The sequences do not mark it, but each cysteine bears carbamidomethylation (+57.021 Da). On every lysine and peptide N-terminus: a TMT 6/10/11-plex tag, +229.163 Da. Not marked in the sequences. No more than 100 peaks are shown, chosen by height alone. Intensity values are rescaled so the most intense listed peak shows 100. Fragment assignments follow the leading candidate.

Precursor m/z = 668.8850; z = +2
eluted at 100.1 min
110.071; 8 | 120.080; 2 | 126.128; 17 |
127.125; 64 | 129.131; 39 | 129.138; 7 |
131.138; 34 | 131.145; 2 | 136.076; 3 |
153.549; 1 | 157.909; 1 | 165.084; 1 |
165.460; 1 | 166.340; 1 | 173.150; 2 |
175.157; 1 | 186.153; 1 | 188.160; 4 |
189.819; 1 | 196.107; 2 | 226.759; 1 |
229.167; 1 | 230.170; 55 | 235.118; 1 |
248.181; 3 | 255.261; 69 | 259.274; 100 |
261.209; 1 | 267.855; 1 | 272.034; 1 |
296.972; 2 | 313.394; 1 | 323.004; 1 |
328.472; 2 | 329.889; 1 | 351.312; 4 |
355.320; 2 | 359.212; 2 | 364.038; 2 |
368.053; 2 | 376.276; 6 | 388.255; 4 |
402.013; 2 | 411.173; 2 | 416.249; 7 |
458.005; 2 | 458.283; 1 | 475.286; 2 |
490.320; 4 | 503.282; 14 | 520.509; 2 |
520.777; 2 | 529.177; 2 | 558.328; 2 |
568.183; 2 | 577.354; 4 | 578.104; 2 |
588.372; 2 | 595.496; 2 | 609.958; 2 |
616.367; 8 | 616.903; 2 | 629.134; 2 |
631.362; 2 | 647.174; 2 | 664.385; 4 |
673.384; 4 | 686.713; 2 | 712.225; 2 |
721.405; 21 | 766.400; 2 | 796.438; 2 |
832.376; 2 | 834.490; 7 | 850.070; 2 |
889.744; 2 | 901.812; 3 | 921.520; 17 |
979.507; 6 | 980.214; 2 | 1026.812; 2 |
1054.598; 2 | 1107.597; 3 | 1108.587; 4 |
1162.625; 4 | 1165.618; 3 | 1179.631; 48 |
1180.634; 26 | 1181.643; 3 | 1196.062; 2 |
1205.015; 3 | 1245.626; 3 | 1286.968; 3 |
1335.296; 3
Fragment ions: 376.276 = y1; 490.320 = y2; 577.354 = y3; 664.385 = y4; 721.405 = y5; 834.490 = y6; 921.520 = y7; 416.249 = b1; 503.282 = b2; 616.367 = b3; 673.384 = b4; 388.255 = a1; 475.286 = a2; 588.372 = a3; 230.170 = tag ion; 126.128 = reporter ion; 127.125 = reporter ion; 129.131 = reporter ion; 129.138 = reporter ion; 131.138 = reporter ion; 131.145 = reporter ion
Leading candidate: WSIGSSNK 0.99
PTMs: only the fixed ones; Molecular formula: C54[13C]8H99N13[15N]2O17; Calculated mass: 1335.7552 Da; Matched intensity: 45%; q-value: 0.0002; Observed mass: 1335.755 Da; Order not fixed by the main ion series: none

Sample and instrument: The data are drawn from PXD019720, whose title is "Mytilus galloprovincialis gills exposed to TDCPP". The sample was sourced from Mytilus galloprovincialis. Sample conditions: run type: fraction series; material: gills; mixed conditions: control, solvent control (acetone) and TDCPP 10 µg/L at 7 and 28 days; extract: high pH reversed-phase peptide fraction; fraction: fraction 7. Enzyme: trypsin. MS used: LTQ Orbitrap Elite.